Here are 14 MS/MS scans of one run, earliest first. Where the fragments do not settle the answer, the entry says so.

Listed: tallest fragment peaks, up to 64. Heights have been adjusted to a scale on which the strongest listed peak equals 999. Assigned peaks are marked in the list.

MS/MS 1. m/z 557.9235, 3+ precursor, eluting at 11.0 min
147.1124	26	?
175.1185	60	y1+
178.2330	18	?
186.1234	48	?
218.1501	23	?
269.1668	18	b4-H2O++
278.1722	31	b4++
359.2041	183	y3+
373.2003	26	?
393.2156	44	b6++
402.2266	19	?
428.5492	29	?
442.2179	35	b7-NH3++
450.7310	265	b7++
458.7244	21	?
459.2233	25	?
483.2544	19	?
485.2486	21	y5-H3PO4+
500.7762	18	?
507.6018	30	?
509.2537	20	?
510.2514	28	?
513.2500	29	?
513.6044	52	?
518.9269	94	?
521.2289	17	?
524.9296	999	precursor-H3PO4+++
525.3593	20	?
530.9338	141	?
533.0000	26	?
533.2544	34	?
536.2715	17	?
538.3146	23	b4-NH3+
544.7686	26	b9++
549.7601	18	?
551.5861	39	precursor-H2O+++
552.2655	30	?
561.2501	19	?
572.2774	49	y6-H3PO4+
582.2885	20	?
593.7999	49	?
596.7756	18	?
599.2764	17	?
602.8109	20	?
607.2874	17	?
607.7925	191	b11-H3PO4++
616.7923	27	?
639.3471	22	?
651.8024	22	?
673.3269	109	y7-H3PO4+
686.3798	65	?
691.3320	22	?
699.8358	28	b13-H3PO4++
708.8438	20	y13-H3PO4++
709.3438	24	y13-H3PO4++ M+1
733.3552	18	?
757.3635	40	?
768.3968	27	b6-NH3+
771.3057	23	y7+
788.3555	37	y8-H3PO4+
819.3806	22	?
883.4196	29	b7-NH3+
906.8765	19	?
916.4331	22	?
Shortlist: {"RRLETEDTSGS[Phospho]PSR as its M+1 isotope": "highly likely, 95%"}
Chemical formula: C62H108N23O29P; Bonds covered: 6 of 13; Organism: Mus musculus; Precursor neutral mass: 1670.749 Da (M+1 peak)

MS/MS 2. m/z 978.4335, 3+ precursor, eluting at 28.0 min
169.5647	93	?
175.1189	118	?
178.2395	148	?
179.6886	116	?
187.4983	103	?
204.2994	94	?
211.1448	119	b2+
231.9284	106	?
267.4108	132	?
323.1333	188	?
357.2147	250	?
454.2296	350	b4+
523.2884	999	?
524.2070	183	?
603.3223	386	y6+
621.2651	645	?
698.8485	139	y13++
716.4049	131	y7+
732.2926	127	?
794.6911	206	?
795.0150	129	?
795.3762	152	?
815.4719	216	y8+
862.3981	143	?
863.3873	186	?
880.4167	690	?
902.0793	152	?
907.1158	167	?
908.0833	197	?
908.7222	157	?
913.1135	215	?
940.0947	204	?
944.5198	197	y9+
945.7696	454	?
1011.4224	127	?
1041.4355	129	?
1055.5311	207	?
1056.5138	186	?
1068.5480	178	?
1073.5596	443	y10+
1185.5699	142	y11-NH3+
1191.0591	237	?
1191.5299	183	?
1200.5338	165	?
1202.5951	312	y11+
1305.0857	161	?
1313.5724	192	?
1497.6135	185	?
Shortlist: {"LPENGGNRAEDS[Phospho]SEGHEEEVLGGRGEK as its M+1 isotope": "about even, 50%", "LPENGGNRAEDSS[Phospho]EGHEEEVLGGRGEK as its M+1 isotope": "less likely, 25%", "LPEN[Deamidated]GGNRAEDS[Phospho]SEGHEEEVLGGRGEK": "less likely, 5%"}
Organism: Mus musculus; Precursor neutral mass: 2932.279 Da (M+1 peak)

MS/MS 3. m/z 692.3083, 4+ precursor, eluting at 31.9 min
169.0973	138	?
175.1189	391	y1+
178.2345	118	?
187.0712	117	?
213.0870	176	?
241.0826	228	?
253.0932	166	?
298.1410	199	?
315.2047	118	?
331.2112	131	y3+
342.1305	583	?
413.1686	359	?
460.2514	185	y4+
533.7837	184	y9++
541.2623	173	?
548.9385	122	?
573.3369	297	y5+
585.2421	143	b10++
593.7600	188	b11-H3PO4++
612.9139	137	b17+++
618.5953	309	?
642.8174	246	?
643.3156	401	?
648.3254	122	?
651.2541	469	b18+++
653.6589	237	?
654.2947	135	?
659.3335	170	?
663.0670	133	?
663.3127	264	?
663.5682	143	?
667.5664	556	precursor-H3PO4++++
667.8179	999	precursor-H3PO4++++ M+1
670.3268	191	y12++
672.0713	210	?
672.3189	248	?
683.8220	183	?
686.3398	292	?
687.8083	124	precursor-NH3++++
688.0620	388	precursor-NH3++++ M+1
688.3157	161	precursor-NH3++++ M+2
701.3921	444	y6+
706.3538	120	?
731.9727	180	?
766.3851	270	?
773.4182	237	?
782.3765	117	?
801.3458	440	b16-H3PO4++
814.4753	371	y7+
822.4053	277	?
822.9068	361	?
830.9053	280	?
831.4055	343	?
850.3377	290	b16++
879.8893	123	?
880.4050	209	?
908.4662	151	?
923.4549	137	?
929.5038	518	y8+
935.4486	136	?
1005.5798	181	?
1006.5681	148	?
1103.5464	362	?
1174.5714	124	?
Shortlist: {"RT[Phospho]GESARSEDDAASGEHDIQIEGVR as its M+1 isotope": "about even, 40%", "RTGESARS[Phospho]EDDAASGEHDIQIEGVR as its M+1 isotope": "less likely, 25%", "RTGES[Phospho]ARSEDDAASGEHDIQIEGVR as its M+1 isotope": "less likely, 25%"}
The site of the modification is ambiguous.
Organism: Mus musculus; Precursor neutral mass: 2765.204 Da (M+1 peak)

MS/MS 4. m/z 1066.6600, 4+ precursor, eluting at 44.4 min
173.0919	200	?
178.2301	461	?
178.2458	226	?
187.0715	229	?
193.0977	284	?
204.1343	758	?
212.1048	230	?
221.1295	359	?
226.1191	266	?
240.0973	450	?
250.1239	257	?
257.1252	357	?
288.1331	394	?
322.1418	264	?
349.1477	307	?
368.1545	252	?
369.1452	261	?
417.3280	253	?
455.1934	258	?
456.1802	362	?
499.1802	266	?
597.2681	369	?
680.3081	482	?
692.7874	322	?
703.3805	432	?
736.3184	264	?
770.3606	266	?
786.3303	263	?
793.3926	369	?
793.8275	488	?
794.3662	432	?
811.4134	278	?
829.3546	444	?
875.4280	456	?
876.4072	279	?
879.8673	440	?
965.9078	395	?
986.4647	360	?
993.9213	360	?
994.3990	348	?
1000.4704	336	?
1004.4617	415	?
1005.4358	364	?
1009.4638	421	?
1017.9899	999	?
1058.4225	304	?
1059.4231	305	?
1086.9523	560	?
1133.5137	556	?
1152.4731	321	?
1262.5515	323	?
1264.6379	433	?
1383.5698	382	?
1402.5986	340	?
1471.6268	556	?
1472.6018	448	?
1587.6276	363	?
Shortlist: no confident match
Precursor neutral mass: 4262.611 Da

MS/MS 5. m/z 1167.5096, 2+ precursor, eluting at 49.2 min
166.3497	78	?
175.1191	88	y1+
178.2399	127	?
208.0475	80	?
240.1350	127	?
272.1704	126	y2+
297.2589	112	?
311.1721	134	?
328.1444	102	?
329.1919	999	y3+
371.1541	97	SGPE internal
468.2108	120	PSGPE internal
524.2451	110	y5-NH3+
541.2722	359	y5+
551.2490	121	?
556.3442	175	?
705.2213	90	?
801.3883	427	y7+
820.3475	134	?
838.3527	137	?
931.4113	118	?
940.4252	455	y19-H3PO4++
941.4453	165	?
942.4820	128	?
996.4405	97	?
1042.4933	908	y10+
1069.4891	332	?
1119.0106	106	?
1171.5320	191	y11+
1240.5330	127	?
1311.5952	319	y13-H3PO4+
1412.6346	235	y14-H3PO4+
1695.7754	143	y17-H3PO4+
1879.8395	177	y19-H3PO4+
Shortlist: {"ANGLPSGPETAS[Phospho]EPGSPYPDGPR as its M+1 isotope": "highly likely, 95%"}
Chemical formula: C96H146N27O39P; Bonds covered: 7 of 22; Organism: Mus musculus; Precursor neutral mass: 2333.005 Da (M+1 peak)

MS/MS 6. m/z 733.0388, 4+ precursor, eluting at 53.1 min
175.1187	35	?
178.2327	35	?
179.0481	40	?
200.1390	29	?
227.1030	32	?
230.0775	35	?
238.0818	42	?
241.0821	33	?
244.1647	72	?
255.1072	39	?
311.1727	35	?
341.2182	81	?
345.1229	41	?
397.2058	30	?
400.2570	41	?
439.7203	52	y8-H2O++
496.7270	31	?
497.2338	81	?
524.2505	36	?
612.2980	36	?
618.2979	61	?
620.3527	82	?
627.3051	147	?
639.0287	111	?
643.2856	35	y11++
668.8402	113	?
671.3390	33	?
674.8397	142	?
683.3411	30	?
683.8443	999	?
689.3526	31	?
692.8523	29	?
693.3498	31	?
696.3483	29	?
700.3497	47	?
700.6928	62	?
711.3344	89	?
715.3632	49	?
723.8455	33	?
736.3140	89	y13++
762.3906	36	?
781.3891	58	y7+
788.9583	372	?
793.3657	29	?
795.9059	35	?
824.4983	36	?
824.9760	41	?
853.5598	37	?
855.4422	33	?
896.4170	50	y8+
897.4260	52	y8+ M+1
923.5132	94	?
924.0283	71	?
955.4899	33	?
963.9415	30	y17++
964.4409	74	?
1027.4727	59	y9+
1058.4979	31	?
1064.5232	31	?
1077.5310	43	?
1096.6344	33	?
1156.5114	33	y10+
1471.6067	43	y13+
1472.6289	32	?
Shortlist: {"M[Oxidation]N[Deamidated]C[Carbamidomethyl]S[Phospho]PTSQIDNIGEEEMDASTTHHK": "less likely, 35%", "M[Oxidation]NC[Carbamidomethyl]S[Phospho]PTSQIDN[Deamidated]IGEEEMDASTTHHK": "less likely, 25%", "M[Oxidation]NC[Carbamidomethyl]S[Phospho]PTSQ[Deamidated]IDNIGEEEMDASTTHHK": "less likely, 10%", "M[Oxidation]NC[Carbamidomethyl]S[Phospho]PTSQIDNIGEEEMDASTTHHK as its M+1 isotope": "less likely, 5%"}
A deamidated peptide is hard to tell from a heavier isotope of the unmodified one.
Precursor neutral mass: 2928.126 Da

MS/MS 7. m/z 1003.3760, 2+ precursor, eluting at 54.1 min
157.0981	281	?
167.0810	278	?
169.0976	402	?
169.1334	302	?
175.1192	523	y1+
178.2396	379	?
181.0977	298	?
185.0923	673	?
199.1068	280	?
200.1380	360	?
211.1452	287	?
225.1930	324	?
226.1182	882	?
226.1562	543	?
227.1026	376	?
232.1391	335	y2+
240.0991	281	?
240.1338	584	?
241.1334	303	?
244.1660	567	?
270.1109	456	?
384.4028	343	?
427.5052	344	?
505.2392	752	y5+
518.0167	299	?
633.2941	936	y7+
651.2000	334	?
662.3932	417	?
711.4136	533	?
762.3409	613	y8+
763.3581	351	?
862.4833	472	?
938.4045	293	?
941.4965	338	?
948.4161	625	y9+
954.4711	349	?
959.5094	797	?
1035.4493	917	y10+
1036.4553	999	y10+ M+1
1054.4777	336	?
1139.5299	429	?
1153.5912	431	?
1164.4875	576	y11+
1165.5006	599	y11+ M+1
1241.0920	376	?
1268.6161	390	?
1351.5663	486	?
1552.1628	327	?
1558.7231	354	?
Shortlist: {"NSNS[Phospho]DGWESWEGASGEGR as its M+1 isotope": "more likely than not, 65%", "NS[Phospho]NSDGWESWEGASGEGR as its M+1 isotope": "less likely, 20%"}
The site of the modification is ambiguous.
Organism: Mus musculus; Precursor neutral mass: 2004.737 Da (M+1 peak)

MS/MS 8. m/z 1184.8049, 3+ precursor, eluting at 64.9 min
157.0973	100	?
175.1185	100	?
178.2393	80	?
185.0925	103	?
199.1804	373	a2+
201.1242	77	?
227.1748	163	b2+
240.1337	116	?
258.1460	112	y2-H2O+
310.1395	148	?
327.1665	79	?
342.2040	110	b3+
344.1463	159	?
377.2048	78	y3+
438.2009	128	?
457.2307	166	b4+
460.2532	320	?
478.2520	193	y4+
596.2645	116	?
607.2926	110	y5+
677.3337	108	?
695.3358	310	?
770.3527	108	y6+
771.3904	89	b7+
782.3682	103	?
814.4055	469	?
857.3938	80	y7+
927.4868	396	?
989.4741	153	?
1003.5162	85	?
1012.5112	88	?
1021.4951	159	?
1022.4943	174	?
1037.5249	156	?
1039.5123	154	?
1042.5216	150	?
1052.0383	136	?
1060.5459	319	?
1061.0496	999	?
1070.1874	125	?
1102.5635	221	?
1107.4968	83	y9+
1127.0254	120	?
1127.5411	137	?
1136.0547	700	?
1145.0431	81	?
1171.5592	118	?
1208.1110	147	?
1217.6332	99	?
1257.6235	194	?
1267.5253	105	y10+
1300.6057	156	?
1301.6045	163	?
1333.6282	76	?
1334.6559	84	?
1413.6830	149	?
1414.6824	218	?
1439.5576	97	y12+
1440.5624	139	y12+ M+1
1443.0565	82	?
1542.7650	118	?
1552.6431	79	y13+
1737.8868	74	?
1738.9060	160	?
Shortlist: {"LLDDISNGY[Phospho]DDTEDGGHTLGDC[Carbamidomethyl]SYSYETTEK as its M+2 isotope": "about even, 40%", "LLDDISNGYDDTEDGGHT[Phospho]LGDC[Carbamidomethyl]SYSYETTEK as its M+2 isotope": "less likely, 20%", "LLDDISN[Deamidated]GY[Phospho]DDTEDGGHTLGDC[Carbamidomethyl]SYSYETTEK as its M+1 isotope": "less likely, 20%", "LLDDISNGYDDT[Phospho]EDGGHTLGDC[Carbamidomethyl]SYSYETTEK as its M+2 isotope": "less likely, 10%"}
Organism: Mus musculus; Precursor neutral mass: 3551.393 Da (M+2 peak)

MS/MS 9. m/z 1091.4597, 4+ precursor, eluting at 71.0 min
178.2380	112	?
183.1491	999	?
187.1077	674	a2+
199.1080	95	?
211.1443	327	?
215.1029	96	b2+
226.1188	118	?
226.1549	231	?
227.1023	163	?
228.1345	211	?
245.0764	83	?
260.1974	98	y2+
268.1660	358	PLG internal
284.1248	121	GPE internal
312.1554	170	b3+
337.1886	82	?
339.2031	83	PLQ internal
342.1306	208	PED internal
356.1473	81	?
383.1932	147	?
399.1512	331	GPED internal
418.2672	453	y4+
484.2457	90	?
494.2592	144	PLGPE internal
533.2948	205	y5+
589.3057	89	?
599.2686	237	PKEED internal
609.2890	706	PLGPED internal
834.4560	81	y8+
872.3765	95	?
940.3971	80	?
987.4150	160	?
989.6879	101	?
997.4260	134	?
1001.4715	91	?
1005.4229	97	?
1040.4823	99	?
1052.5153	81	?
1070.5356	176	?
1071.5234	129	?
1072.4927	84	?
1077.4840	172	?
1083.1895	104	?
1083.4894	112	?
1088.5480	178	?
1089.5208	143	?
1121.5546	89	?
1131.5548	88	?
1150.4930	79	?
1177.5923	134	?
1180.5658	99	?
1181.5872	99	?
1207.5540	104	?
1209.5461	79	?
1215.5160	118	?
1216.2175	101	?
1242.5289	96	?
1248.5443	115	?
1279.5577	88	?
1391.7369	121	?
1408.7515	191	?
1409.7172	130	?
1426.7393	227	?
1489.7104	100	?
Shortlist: {"DVPLGPEDPKEEDGS[Phospho]FDYS[Phospho]DEDNKPLQGS[Phospho]QTSLDGTIK": "less likely, 20%", "DVPLGPEDPKEEDGS[Phospho]FDY[Phospho]SDEDNKPLQGS[Phospho]QTSLDGTIK": "less likely, 10%", "DVPLGPEDPKEEDGSFDY[Phospho]S[Phospho]DEDNKPLQGS[Phospho]QTSLDGTIK": "less likely, 10%"}
The site of the modification is ambiguous.
Precursor neutral mass: 4361.810 Da

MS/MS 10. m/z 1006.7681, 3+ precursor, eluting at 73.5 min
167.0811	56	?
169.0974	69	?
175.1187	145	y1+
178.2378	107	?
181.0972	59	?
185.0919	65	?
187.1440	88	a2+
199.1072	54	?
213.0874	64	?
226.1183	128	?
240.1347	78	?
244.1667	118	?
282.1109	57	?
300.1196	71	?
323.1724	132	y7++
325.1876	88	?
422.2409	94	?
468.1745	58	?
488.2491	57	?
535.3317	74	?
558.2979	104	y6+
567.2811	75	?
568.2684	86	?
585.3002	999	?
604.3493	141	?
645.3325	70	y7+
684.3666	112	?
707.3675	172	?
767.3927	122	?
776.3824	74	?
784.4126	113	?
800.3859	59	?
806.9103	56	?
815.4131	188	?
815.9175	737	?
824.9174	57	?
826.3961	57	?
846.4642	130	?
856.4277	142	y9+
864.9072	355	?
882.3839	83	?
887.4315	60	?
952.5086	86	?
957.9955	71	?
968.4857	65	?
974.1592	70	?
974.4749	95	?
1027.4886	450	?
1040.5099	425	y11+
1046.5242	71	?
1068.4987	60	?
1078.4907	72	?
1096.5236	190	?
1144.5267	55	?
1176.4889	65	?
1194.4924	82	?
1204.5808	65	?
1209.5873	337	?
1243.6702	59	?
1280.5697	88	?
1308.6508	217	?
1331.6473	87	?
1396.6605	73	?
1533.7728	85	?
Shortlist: {"TISIDENMEPS[Phospho]PTGDFYPSPNSPAAGSR as its M+1 isotope": "less likely, 15%", "TISIDENMEPSPTGDFY[Phospho]PSPNSPAAGSR as its M+1 isotope": "less likely, 15%", "T[Phospho]ISIDENMEPSPTGDFYPSPNSPAAGSR as its M+1 isotope": "less likely, 15%", "TIS[Phospho]IDENMEPSPTGDFYPSPNSPAAGSR as its M+1 isotope": "less likely, 5%"}
The site of the modification is ambiguous.
Precursor neutral mass: 3017.282 Da (M+1 peak)

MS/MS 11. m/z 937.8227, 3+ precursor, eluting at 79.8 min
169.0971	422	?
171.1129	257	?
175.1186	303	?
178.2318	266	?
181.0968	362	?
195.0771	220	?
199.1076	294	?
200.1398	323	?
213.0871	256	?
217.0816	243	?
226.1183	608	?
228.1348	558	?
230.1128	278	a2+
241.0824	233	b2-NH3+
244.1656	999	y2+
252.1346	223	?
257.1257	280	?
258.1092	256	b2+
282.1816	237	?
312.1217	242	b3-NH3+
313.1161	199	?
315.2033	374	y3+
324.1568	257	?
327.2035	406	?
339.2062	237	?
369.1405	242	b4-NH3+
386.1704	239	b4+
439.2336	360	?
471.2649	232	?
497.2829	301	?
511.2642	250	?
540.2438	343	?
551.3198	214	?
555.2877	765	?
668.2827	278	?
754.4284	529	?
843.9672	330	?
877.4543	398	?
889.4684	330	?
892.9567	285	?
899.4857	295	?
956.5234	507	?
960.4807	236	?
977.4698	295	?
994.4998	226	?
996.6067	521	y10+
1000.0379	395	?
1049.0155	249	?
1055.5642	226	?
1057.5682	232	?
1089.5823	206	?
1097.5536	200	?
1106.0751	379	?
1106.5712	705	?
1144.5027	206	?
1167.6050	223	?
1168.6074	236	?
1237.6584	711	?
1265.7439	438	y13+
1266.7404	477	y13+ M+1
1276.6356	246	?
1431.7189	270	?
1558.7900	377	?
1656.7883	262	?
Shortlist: {"QEAGQIS[Phospho]PNRPTSVPTAPALSSIIAPK as its M+1 isotope": "about even, 55%"}
Precursor neutral mass: 2810.446 Da (M+1 peak)

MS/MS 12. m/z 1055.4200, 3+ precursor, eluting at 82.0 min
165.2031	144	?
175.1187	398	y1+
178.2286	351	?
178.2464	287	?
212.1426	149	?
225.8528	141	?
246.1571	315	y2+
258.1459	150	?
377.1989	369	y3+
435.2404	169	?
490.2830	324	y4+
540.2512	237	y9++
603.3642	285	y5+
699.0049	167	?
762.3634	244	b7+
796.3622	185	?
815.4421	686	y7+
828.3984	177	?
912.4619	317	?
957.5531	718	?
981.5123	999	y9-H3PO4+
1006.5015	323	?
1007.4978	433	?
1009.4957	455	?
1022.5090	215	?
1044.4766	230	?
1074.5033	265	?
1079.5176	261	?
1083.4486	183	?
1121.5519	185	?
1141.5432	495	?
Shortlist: {"DMPHPLAGSSS[Phospho]EEAVGGDST[Phospho]PS[Phospho]PDLLMAR": "less likely, 10%", "DMPHPLAGSS[Phospho]SEEAVGGDST[Phospho]PS[Phospho]PDLLMAR": "less likely, 10%", "DMPHPLAGS[Phospho]SSEEAVGGDST[Phospho]PS[Phospho]PDLLMAR": "less likely, 10%", "DMPHPLAGSSS[Phospho]EEAVGGDS[Phospho]TPS[Phospho]PDLLMAR": "less likely, 10%"}
The site of the modification is ambiguous.
Precursor neutral mass: 3163.238 Da

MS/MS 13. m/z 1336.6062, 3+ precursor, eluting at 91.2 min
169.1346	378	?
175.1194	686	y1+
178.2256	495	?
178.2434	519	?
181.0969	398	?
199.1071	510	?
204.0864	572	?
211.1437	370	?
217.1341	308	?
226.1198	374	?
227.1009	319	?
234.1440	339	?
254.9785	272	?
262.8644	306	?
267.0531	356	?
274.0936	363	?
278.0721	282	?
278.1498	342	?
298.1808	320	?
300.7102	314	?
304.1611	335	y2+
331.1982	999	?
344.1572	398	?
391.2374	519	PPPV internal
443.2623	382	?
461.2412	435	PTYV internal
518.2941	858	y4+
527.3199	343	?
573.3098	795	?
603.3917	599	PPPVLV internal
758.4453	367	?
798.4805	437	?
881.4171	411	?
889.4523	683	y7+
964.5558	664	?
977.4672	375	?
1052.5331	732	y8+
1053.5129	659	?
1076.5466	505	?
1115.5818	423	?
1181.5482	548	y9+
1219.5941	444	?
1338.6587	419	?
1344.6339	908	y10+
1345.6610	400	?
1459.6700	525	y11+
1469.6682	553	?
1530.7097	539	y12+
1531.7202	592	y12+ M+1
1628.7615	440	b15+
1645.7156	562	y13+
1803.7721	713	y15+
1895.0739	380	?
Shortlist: {"ANPPPVLVNT[Phospho]DSLETPTYVN[Deamidated]GTDADYEYEEITLER as its M+1 isotope": "about even, 50%", "ANPPPVLVNTDSLETPTY[Phospho]VNGTDADYEYEEITLER as its M+2 isotope": "less likely, 10%", "ANPPPVLVN[Deamidated]T[Phospho]DSLETPTYVNGTDADYEYEEITLER as its M+1 isotope": "less likely, 10%", "AN[Deamidated]PPPVLVNT[Phospho]DSLETPTYVNGTDADYEYEEITLER as its M+1 isotope": "less likely, 5%"}
Precursor neutral mass: 4006.797 Da (M+1 peak)

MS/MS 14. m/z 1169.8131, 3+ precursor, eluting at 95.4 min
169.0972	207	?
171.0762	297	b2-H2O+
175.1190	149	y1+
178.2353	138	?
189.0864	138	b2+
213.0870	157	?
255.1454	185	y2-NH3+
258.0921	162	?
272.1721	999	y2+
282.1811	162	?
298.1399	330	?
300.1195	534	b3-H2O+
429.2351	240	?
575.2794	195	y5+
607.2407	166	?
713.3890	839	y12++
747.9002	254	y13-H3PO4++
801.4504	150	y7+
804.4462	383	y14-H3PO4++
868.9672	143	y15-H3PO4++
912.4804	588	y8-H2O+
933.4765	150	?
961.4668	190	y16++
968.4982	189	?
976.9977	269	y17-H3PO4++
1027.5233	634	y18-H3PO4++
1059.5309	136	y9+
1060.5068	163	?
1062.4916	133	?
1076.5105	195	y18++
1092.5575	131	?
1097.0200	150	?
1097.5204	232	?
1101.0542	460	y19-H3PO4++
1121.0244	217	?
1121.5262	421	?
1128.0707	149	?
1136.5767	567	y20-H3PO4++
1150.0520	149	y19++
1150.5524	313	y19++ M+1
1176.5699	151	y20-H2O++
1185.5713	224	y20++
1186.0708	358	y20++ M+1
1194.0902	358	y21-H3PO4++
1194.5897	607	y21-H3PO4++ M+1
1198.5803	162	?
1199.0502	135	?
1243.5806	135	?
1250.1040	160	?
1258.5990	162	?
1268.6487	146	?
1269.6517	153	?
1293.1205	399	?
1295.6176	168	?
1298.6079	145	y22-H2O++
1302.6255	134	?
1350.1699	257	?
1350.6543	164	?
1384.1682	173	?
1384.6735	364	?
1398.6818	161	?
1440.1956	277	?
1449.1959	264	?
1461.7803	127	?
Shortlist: {"STEES[Phospho]LS[Phospho]EDAFTESELS[Phospho]PIREELLSSEPR": "about even, 45%", "S[Phospho]TEES[Phospho]LSEDAFTESELS[Phospho]PIREELLSSEPR": "less likely, 15%", "ST[Phospho]EES[Phospho]LSEDAFTESELS[Phospho]PIREELLSSEPR": "less likely, 15%", "S[Phospho]TEESLS[Phospho]EDAFTESELS[Phospho]PIREELLSSEPR": "less likely, 10%"}
The site of the modification is ambiguous.
Organism: Mus musculus; Precursor neutral mass: 3506.417 Da

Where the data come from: Sample organism: Mus musculus. Conditions of this sample: strain: C57; material: sensorimotor cortex homogenate; treatment: monomeric alpha-synuclein (control); time: 3 months post-injection; extract: phosphopeptide enrichment (PolyMAC). Digestion was done with trypsin. Data were collected with HCD fragmentation on Orbitrap Fusion Lumos.